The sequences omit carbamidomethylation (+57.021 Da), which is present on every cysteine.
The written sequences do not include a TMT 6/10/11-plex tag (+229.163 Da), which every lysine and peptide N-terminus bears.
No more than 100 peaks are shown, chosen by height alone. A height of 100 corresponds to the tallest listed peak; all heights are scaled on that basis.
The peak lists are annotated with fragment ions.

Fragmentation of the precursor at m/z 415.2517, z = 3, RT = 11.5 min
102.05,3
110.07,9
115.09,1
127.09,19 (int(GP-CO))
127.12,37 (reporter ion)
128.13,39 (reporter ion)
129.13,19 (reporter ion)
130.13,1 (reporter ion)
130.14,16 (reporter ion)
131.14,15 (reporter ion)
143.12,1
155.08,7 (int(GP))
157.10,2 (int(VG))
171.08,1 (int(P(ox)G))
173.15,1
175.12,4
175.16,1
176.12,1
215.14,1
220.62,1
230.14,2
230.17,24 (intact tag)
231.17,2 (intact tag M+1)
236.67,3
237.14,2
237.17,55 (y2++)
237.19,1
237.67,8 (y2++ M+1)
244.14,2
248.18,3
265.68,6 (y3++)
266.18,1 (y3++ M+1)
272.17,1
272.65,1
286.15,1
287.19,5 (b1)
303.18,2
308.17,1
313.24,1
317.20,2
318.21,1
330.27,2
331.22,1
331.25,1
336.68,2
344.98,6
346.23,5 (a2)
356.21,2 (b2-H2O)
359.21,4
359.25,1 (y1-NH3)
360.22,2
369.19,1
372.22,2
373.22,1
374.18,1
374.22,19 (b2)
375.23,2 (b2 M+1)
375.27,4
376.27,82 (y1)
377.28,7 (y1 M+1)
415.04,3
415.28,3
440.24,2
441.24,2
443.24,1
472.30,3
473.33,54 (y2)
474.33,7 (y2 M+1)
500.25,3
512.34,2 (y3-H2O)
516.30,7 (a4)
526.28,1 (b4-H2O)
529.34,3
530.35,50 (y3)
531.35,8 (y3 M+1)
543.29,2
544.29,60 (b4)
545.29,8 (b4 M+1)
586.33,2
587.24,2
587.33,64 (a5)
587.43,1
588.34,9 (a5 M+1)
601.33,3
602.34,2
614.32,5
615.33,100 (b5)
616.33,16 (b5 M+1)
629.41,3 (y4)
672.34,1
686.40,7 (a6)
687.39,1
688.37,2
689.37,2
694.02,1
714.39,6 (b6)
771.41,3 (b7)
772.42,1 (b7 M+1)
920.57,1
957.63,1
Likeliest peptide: GSP(ox)GAVGPK - moderate
Measured neutral mass: 1242.733 Da

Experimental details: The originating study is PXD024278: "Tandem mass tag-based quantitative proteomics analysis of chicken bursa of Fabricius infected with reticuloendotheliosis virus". Source organism: Gallus gallus. Sample conditions: strain: specific-pathogen-free chicken; material: bursa of Fabricius; fraction: 5. The digesting enzyme was trypsin. The instrument was Q Exactive Plus, and the fragmentation method was HCD.